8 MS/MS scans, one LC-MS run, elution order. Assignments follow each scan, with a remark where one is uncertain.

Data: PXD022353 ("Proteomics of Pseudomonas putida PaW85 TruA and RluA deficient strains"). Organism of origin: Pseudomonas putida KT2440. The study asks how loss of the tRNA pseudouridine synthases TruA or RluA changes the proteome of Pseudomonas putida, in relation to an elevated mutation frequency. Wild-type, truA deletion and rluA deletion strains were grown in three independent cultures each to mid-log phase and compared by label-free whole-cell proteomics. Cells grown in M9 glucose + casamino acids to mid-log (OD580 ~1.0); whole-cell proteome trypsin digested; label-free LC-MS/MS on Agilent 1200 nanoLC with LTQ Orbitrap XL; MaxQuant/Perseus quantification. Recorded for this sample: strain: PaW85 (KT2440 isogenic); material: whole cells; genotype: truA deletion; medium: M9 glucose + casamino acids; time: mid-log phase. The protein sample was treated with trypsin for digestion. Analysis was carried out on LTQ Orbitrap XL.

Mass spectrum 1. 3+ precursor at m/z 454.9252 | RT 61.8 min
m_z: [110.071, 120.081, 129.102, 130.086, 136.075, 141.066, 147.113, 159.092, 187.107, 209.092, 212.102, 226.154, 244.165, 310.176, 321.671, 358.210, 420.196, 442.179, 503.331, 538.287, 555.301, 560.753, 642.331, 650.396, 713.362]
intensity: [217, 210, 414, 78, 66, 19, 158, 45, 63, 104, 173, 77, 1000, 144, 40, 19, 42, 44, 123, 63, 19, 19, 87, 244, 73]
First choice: NRGLNSAFTVRK
Chance of being right: 90%
Share of listed intensity explained: 41% | Bond coverage: 5 of 11 | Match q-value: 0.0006 | From protein: Large ribosomal subunit protein bL19 (rplS, Q88MV3) | Protein positions: 53-64 | Organism: Pseudomonas putida
Ions assigned:
- 120.081: imm(F)
- 129.102: y1-H2O
- 130.086: y1-NH3
- 147.113: y1
- 321.671: b6²⁺
- 503.331: y4
- 555.301: b5
- 642.331: b6
- 650.396: y5
- 713.362: b7

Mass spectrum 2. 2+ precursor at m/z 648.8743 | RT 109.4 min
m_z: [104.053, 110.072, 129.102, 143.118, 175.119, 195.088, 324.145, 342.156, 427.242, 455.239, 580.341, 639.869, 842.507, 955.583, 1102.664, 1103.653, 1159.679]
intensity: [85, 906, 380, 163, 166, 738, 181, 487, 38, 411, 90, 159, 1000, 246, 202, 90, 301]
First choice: HGFLPLKEISR
Chance of being right: 99%
Share of listed intensity explained: 87% | Bond coverage: 5 of 10 | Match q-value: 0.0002 | From protein: Ribonuclease E (rne, Q88LM4) | Protein positions: 65-75 | Organism: Pseudomonas putida
Ions assigned:
- 110.072: imm(H)
- 175.119: y1
- 195.088: b2
- 324.145: b3-H2O
- 342.156: b3
- 427.242: a4
- 455.239: b4
- 580.341: y10²⁺
- 639.869: precursor-H2O²⁺
- 842.507: y7
- 955.583: y8
- 1102.664: y9
- 1159.679: y10

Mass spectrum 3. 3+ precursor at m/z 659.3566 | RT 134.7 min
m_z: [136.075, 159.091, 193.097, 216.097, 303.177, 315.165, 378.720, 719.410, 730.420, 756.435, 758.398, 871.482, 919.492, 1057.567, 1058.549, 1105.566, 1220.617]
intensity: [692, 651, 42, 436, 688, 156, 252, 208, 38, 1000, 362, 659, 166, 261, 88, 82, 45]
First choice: MRQTVAAIWYPIKDQR
Chance of being right: 90%
Share of listed intensity explained: 84% | Bond coverage: 6 of 15 | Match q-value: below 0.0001 | From protein: Ribosomal RNA large subunit methyltransferase J (rlmJ, Q88D82) | Protein positions: 186-201 | Organism: Pseudomonas putida
Ions assigned:
- 136.075: imm(Y)
- 159.091: imm(W)
- 303.177: y2
- 378.720: y6²⁺
- 730.420: y12²⁺
- 756.435: y6
- 758.398: b7
- 871.482: b8
- 919.492: y7
- 1057.567: b9
- 1105.566: y8
- 1220.617: b10

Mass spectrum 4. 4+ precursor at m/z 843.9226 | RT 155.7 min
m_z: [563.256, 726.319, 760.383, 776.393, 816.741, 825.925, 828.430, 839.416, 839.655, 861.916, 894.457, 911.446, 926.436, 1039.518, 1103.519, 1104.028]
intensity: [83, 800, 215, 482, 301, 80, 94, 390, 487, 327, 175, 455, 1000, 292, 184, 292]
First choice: IRNEMLAGEEGGNTLHVPTGEKLSIYDAAMR
Chance of being right: 90%
Share of listed intensity explained: 91% | Bond coverage: 10 of 30 | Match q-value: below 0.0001 | From protein: Aconitate hydratase (acnA-I, Q88L24) | Protein positions: 745-775 | Organism: Pseudomonas putida
Ions assigned:
- 563.256: y5
- 726.319: y6
- 776.393: y14²⁺
- 825.925: y15²⁺
- 828.430: b7
- 839.416: y7
- 839.655: precursor-NH3⁴⁺
- 861.916: b16²⁺
- 894.457: y16²⁺
- 911.446: b17²⁺
- 926.436: y8
- 1039.518: y9
- 1103.519: b21²⁺
- 1104.028: b21²⁺ M+1

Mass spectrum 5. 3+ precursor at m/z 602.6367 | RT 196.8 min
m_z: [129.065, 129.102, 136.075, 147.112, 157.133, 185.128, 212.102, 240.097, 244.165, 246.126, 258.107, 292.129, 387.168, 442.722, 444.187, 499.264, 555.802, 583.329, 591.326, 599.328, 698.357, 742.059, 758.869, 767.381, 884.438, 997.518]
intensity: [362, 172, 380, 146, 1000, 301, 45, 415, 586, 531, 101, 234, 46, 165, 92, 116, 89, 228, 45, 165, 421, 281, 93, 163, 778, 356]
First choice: EQFGYALLWDAHSIR
Chance of being right: 99%
Share of listed intensity explained: 65% | Bond coverage: 7 of 14 | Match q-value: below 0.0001
Ions assigned:
- 136.075: imm(Y)
- 157.133: int(AL-CO)
- 185.128: int(AL)
- 240.097: b2-H2O
- 258.107: b2
- 292.129: int(GYA)
- 387.168: b3-H2O
- 442.722: y7²⁺
- 444.187: b4-H2O
- 499.264: y8²⁺
- 555.802: y9²⁺
- 583.329: y5
- 591.326: y10²⁺
- 698.357: y6
- 884.438: y7
- 997.518: y8

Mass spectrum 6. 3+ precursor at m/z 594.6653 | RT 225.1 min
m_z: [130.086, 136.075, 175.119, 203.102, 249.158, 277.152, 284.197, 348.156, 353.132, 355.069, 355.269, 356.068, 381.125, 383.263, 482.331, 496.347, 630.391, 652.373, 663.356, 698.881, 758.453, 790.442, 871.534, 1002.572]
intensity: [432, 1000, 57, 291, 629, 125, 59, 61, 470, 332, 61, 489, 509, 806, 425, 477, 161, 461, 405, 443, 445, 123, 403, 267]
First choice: TTYILTSMLQDVIKR
Chance of being right: 99%
Share of listed intensity explained: 37% | Bond coverage: 7 of 14 | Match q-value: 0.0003 | From protein: Penicillin-binding protein 1A (mrcA, Q88CU6) | Protein positions: 659-673 | Organism: Pseudomonas putida
Ions assigned:
- 136.075: imm(Y)
- 175.119: y1
- 203.102: b2
- 348.156: b3-H2O
- 630.391: y5
- 652.373: y11²⁺
- 758.453: y6
- 790.442: y13²⁺
- 871.534: y7
- 1002.572: y8

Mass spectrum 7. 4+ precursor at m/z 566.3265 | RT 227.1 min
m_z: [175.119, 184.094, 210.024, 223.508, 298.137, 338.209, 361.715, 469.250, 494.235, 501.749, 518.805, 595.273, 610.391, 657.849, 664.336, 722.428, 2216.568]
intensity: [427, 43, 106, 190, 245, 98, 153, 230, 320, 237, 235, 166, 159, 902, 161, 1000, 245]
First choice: RAGVGIHFVVYDLIPLLHSR
Chance of being right: 60%
Next best: none of these (40%)
Ions assigned:
- 175.119: y1
- 361.715: y6²⁺
- 518.805: b10²⁺
- 657.849: b12²⁺
- 722.428: y6

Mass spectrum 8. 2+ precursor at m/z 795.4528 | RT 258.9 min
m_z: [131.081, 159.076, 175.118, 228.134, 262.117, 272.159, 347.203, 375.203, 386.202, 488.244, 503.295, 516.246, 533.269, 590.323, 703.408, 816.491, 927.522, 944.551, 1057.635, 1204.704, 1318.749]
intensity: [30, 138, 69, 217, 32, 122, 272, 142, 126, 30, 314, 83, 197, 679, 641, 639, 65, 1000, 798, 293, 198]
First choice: SALNFLQLLSGVATR
Chance of being right: 99%
Share of listed intensity explained: 100% | Bond coverage: 11 of 14 | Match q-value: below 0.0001 | From protein: Probable nicotinate-nucleotide pyrophosphorylase [carboxylating] (nadC, Q88PR1) | Protein positions: 104-118 | Organism: Pseudomonas putida
Ions assigned:
- 131.081: a2
- 159.076: b2
- 175.118: y1
- 228.134: int(LN)
- 262.117: int(NF)
- 272.159: b3
- 347.203: y3
- 375.203: int(LNF)
- 386.202: b4
- 503.295: y5
- 516.246: b5-NH3
- 533.269: b5
- 590.323: y6
- 703.408: y7
- 816.491: y8
- 927.522: y9-NH3
- 944.551: y9
- 1057.635: y10
- 1204.704: y11
- 1318.749: y12